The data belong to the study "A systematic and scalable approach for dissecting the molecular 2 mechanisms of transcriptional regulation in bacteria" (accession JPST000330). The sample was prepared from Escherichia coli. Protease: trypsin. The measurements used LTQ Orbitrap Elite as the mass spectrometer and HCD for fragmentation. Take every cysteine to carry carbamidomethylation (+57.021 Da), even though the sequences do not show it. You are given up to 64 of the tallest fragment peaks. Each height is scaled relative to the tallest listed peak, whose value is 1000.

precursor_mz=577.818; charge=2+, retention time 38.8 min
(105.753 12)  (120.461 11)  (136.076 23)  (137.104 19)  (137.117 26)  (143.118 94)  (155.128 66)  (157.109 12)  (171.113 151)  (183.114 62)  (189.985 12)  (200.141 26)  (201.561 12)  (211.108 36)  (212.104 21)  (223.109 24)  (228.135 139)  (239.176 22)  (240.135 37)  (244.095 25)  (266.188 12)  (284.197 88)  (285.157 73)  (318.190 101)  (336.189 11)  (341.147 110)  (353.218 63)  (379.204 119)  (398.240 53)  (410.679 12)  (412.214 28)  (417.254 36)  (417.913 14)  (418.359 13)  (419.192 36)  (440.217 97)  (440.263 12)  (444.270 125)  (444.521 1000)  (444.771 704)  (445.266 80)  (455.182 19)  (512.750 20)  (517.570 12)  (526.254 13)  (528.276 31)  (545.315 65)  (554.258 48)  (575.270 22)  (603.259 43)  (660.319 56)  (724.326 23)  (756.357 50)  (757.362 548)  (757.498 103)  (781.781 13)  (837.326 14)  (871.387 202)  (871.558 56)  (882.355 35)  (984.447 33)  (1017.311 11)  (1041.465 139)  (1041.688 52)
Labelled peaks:
155.128  y1+ +K(+8)
318.190  y2+ +Y
417.254  y3+ +V
545.315  y4+ +Q
379.204  y6++ +PD
171.113  b2+ +LG
284.197  b3+ +L
398.240  b4+ +N
137.117  y1-H2O+
266.188  b3-H2O+
143.118  a2+
136.076  Imm-Y
Likeliest peptide: LGLNPDQVYK(+8)
Estimated confidence: 99%
PTMs: a heavy SILAC label on K10
Formula: C46[13C]6H83N11[15N]2O16
Intensity explained: 16%
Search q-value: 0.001
Taxon: Escherichia coli
Neutral mass: 1153.621 Da